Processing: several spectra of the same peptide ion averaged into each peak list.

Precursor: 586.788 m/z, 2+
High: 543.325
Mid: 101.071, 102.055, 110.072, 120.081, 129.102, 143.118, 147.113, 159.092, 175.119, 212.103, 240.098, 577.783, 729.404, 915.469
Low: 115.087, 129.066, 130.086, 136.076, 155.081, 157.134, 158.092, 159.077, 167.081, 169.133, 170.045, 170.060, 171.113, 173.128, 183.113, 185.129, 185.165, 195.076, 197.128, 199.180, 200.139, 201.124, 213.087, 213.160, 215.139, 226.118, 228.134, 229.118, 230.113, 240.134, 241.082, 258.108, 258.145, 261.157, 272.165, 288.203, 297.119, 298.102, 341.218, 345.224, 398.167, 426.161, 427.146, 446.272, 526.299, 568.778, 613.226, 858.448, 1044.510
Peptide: QEGEWPTGLR, near certain
Cleavages seen: 9 of 9
Protein: Signal peptidase I (lepB, P00803)
Location: 307-316
Assignments: 543.325 -> y5 | 159.092 -> immonium W | 175.119 -> y1 | 915.469 -> y8 | 729.404 -> y6 | 577.783 -> prec-H2O^2 | 143.118 -> GL-CO internal | 102.055 -> immonium E | 240.098 -> b2-H2O | 101.071 -> a1 | 230.113 -> a2 | 241.082 -> b2-NH3 | 171.113 -> GL internal | 426.161 -> b4-H2O | 446.272 -> y4 | 526.299 -> y5-NH3 | 159.077 -> TG internal | 258.108 -> b2 | 613.226 -> b5-NH3 | 345.224 -> y3 | 158.092 -> y1-NH3 | 1044.510 -> y9 | 272.165 -> y5^2 | 427.146 -> b4-NH3 | 298.102 -> b3-NH3 | 858.448 -> y7 | 288.203 -> y2 | 297.119 -> b3-H2O

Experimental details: The sample derives from Escherichia coli. Which fragmentation method? HCD.